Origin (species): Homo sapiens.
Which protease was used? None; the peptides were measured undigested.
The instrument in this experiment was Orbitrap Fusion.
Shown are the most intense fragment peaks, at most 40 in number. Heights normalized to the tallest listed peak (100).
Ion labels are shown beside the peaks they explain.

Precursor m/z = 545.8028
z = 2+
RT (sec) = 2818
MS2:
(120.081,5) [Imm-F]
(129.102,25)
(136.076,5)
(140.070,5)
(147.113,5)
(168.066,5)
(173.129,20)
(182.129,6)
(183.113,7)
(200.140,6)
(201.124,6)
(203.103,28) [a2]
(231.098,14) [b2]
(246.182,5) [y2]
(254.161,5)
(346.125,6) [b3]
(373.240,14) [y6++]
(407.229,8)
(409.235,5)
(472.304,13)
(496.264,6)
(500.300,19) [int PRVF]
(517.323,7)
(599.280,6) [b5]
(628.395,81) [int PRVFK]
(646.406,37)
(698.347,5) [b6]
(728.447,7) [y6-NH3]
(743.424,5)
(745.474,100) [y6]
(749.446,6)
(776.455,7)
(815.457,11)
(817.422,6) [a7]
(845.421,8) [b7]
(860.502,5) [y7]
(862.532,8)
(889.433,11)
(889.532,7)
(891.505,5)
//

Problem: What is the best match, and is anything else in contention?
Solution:
1) TEDPRVFKV, probable

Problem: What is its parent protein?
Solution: Intermembrane lipid transfer protein VPS13A (VPS13A, Q96RL7), residues 2502 to 2510.

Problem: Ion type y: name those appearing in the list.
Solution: y2, y6 and y7.

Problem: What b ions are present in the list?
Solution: b2, b3, b5, b6 and b7.